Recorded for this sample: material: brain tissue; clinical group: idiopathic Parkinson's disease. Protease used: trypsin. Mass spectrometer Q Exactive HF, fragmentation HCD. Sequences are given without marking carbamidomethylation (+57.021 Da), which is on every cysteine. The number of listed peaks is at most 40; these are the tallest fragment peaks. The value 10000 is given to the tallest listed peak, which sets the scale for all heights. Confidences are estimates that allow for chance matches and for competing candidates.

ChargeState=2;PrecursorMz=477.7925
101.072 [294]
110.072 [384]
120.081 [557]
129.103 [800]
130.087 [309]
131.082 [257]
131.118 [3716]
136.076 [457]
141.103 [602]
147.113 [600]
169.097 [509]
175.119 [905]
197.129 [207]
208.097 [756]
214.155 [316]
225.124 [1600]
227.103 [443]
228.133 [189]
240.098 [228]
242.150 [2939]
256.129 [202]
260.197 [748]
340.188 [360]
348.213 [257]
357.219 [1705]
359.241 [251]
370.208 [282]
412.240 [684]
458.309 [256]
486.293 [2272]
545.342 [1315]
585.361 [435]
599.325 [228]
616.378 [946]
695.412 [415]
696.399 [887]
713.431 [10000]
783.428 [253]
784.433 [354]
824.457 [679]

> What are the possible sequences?
1. LQPASVALR (prob. 0.99)

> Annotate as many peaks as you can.
175.119 -> y1, 359.241 -> y3, 458.309 -> y4, 545.342 -> y5, 616.378 -> y6, 713.431 -> y7, 357.219 -> y7++, 242.150 -> b2, 696.399 -> y7-NH3, 348.213 -> y7-H2O++, 824.457 -> y8-NH3, 412.240 -> y8-H2O++, 225.124 -> b2-NH3, 214.155 -> a2, 141.103 -> PA-CO internal, 169.097 -> PA internal, 256.129 -> PAS internal, 101.072 -> imm Q